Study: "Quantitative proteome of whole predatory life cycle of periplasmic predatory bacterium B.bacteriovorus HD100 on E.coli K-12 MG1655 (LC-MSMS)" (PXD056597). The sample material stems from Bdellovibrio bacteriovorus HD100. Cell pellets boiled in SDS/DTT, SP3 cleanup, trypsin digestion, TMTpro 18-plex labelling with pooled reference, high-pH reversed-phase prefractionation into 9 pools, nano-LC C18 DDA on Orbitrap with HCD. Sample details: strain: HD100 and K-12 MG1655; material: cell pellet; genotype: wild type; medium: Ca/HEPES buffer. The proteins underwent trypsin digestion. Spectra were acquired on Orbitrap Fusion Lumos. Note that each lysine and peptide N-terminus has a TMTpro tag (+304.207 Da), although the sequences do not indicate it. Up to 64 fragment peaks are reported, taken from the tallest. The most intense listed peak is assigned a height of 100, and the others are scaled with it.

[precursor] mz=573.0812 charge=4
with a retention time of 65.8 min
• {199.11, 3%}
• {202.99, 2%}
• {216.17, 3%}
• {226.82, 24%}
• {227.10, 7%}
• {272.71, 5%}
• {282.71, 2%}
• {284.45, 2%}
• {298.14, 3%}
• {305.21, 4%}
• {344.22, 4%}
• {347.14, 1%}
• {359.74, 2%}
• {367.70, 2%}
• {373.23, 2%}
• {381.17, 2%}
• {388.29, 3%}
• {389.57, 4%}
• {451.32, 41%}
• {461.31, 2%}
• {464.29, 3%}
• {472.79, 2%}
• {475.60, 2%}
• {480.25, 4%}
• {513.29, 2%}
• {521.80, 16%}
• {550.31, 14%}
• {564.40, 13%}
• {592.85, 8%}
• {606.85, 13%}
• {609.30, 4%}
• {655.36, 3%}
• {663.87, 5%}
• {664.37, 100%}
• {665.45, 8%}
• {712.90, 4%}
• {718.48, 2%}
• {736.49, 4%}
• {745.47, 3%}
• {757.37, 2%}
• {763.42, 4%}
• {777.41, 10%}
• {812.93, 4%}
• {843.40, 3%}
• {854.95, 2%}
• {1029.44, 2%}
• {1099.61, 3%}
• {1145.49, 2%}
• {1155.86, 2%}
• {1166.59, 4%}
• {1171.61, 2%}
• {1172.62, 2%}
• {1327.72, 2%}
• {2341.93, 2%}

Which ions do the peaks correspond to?
y1 +K 451.32, y2 +L 564.40, y2^2 282.71, y3 +T 665.45, y4 +A 736.49, b1 +R 461.31, b6^2 464.29, b7^2 +D 521.80, b8 +G 1099.61, b8^2 550.31, b9^2 +I 606.85, b10 +D 1327.72, b10^2 664.37, b11^2 +P 712.90, b12^2 +E 777.41, b13^2 +A 812.93, y4-H2O 718.48, y4-H2O^2 359.74, y6-H2O^2 472.79, b7-NH3^2 513.29, b10-H2O^2 655.36, b14-NH3^2 854.95, int(PE-CO) 199.11, int(PE) 227.10, int(PEA) 298.14, tag ion 305.21

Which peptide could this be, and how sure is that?
RAPQGIDGIDPEATLK
ID confidence: confident
Next best: none